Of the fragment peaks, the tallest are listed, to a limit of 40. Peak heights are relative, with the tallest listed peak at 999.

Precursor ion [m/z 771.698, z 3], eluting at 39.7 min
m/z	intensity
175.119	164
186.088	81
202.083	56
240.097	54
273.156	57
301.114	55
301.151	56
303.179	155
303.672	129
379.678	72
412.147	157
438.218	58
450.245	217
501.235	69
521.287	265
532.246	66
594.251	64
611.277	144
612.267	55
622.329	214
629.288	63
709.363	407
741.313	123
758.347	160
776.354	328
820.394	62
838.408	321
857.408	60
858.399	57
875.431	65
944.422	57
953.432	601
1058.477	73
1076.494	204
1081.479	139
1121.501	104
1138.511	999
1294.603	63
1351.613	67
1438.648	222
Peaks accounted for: y1 +R = 175.119 | y2 +Q = 303.179 | y3 +F = 450.245 | y4 +A = 521.287 | y5 +T = 622.329 | y6 +S = 709.363 | y7 +E = 838.408 | y8 +D = 953.432 | y9 +Q = 1081.479 | y10 +G = 1138.511 | y12 +GV = 1294.603 | y13 +G = 1351.613 | y14 +S = 1438.648 | b6 = 629.288 | b7 +F = 776.354 | b8 +V = 875.431 | b11 +SGG = 1076.494 | y7-H2O = 820.394 | y9-H2O²⁺ = 532.246 | y10-NH3 = 1121.501 | b2-NH3 = 240.097 | b4-NH3 = 412.147 | b6-H2O = 611.277 | b6-NH3 = 612.267 | b7-H2O = 758.347 | b8-H2O = 857.408 | b8-NH3 = 858.399 | b11-H2O = 1058.477 | int(QG) = 186.088 | int(SGG) = 202.083 | int(QGD) = 301.114 | int(VSGG) = 301.151
Best candidate: QQGDVTFVSGGVGQDESTAFQR
Certainty: 0.99
Modified residues: none | Molecular formula: C97H149N29O37 | Calculated monoisotopic mass: 2312.0669 Da | Intensity explained: 90% | Bond coverage: 16 of 21 | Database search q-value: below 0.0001 | Neutral mass: 2312.072 Da | Residues whose order the peaks leave open: Q1-T6

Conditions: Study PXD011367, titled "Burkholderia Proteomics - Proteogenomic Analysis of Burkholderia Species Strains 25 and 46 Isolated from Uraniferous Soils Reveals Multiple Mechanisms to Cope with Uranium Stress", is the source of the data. organism=Burkholderia sp. H5.7(2011). The sample: strain: SRS-46; genome: SAMN08567954; material: cells; treatment: untreated (no uranium); dose: 0 µM uranium; time: 1 day; medium: 4 M medium with 0.04% yeast extract. The digestion used trypsin. Note that the instrument was Q Exactive.